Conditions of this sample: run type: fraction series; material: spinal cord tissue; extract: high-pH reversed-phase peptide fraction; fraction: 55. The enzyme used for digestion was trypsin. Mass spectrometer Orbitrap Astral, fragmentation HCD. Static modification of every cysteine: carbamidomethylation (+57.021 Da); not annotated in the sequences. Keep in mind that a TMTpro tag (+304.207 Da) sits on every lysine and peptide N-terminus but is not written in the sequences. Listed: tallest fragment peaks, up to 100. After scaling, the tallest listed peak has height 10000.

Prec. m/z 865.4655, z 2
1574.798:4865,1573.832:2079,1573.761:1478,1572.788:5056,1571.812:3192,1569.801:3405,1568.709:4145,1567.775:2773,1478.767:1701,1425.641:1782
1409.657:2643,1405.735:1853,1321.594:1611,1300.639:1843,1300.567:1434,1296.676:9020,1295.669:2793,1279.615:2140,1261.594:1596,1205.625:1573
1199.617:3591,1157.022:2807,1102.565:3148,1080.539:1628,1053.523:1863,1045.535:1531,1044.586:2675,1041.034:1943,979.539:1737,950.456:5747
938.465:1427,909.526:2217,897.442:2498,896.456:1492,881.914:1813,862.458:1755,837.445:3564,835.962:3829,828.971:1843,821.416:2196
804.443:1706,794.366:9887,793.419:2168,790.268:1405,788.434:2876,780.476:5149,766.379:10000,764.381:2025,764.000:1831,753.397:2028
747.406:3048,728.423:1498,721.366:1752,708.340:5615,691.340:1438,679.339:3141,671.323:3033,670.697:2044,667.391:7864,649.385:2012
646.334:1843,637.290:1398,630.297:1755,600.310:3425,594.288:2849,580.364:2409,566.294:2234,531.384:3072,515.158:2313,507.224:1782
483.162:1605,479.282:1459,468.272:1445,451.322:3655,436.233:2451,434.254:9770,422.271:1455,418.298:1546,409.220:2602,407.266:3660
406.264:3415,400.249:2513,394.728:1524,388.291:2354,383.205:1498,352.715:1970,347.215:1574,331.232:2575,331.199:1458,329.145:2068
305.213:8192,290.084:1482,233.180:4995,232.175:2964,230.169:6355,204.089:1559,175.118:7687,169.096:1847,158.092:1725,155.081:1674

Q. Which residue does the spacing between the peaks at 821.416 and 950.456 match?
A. Difference 129.040, in line with glutamate (E) (residue mass 129.043).

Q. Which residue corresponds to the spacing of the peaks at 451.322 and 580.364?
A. The match is glutamate (E): gap 129.042, residue mass 129.043.

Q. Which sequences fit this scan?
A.
1. ECNLELSEK | 99%

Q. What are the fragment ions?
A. cleaved tag (305.213), a1 (406.264), b1 (434.254), y1 (451.322), a2 (566.294), y2 (580.364), b2 (594.288), y3-H2O (649.385), y3 (667.391), b3 (708.340), y4 (780.476), a4 (793.419), b4 (821.416), y5 (909.526), b5 (950.456), b6-H2O (1045.535), b8-H2O (1261.594), b8 (1279.615), y8 (1296.676)

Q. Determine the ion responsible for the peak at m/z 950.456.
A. The ion at m/z 950.456 is b5, corresponding to the first 5 residues (ECNLE), charge 1+.